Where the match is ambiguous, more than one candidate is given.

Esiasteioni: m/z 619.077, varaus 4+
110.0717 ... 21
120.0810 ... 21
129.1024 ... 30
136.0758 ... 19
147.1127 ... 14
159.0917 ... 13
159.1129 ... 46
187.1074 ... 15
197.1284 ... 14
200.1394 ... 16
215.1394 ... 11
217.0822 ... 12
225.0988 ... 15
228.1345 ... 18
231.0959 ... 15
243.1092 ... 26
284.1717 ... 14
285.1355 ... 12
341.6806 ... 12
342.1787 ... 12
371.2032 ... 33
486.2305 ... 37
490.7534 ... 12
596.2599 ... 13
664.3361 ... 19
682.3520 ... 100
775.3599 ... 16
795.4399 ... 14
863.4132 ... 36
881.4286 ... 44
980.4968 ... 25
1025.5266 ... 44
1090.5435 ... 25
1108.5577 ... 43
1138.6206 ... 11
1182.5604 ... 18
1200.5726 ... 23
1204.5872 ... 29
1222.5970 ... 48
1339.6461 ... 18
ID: QC[+57.0215]GHLITAVQNIITELPVN[+0.9840]SHK
Match confidence: 99%
Mods: carbamidomethylation on C2 and deamidation on N19
Elemental formula: C107H177N31O34S
Backbone bonds with an ion: 13 of 21
Protein match: Ankyrin repeat, SAM and basic leucine zipper domain-containing protein 1 (Asz1, Q8VD46)
Location: 366-387
Species: Mus musculus
Measured neutral mass: 2472.279 Da
Fragment assignments:
110.0717 → imm H
129.1024 → y1-H2O
147.1127 → y1
197.1284 → int(PV)
200.1394 → int(VQ-CO)
215.1394 → int(IT)
225.0988 → int(SH)
228.1345 → int(VQ)
231.0959 → int(TE)
243.1092 → int(QN)
284.1717 → y2
341.6806 → y6^2
342.1787 → int(VQN)
371.2032 → y3
486.2305 → y4
490.7534 → b9^2
596.2599 → b5
664.3361 → y6-H2O
682.3520 → y6
795.4399 → y7
863.4132 → b8-H2O
881.4286 → b8
980.4968 → b9
1025.5266 → y9
1090.5435 → b10-H2O
1108.5577 → b10
1138.6206 → y10
1204.5872 → b11-H2O
1222.5970 → b11

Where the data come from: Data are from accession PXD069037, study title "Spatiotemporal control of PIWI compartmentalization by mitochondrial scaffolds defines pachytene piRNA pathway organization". This sample is of Mus musculus origin. Sample details: material: testis; genotype: wild type; time: adult; extract: immunoprecipitate. The peptides come from proteins digested with trypsin. The peptides were measured on Q Exactive. Multiply charged fragments may be listed at their singly charged m/z, since the data were charge-deconvoluted.